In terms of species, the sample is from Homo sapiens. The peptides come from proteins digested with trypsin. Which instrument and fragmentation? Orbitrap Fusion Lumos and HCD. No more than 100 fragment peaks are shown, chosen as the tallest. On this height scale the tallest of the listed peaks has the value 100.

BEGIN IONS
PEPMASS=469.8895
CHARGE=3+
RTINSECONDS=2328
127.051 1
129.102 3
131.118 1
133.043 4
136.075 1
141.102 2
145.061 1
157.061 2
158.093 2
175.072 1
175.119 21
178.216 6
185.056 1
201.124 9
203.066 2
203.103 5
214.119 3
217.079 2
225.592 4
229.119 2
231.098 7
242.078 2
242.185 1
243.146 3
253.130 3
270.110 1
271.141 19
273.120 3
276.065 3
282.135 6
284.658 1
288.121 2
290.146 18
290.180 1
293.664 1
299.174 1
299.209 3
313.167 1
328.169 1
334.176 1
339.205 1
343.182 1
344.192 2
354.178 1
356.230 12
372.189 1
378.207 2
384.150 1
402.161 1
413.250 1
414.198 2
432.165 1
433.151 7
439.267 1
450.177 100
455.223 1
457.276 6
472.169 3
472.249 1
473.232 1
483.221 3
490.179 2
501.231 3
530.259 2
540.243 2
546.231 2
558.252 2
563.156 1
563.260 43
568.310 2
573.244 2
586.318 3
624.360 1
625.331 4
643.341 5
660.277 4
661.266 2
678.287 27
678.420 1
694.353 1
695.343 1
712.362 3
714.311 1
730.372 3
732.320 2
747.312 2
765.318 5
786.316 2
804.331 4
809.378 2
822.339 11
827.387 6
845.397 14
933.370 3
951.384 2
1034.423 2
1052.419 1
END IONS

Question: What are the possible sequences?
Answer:
1) LK(+114.04)TEGSDLC(+57.02)DR (confidence 0.99)

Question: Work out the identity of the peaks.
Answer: int. GS-H2O at 127.051, C(cam) immonium at 133.043, int. GS at 145.061, y(1)-NH3 at 158.093, int. SD-CO at 175.072, y(1) at 175.119, int. SD-H2O at 185.056, int. DL-CO at 201.124, int. SD at 203.066, int. TE-CO at 203.103, y(3)-NH3++ at 217.079, y(3)++ at 225.592, int. DL at 229.119, int. TE at 231.098, int. TEG-H2O at 270.110, y(2)-NH3 at 273.120, int. C(+57.02)D at 276.065, y(4)++ at 282.135, b(4)-H2O++ at 284.658, int. TEG at 288.121, y(2) at 290.146, b(4)++ at 293.664, b(5)-H2O++ at 313.167, b(2)-NH3 at 339.205, int. K(+114.04)T at 344.192, b(2) at 356.230, b(7)-H2O++ at 414.198, y(3)-H2O at 432.165, y(3)-NH3 at 433.151, b(3)-H2O at 439.267, y(3) at 450.177, int. K(+114.04)TE-H2O at 455.223, b(3) at 457.276, int. K(+114.04)TE at 473.232, int. K(+114.04)TEG at 530.259, y(4)-NH3 at 546.231, y(4) at 563.260, b(4)-H2O at 568.310, b(4) at 586.318, b(5)-H2O at 625.331, b(5) at 643.341, y(5)-H2O at 660.277, y(5)-NH3 at 661.266, y(5) at 678.287, b(6)-H2O at 712.362, b(6) at 730.372, y(6)-H2O at 747.312, y(6) at 765.318, y(7)-H2O at 804.331, y(7) at 822.339, b(7)-H2O at 827.387, b(7) at 845.397, y(8)-H2O at 933.370, y(8) at 951.384, y(9)-H2O at 1034.423

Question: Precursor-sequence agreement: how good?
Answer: Using the theoretical m/z of 469.8893, one obtains an error of +0.5 ppm.

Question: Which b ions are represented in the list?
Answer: b2, b3, b4, b5, b6 and b7.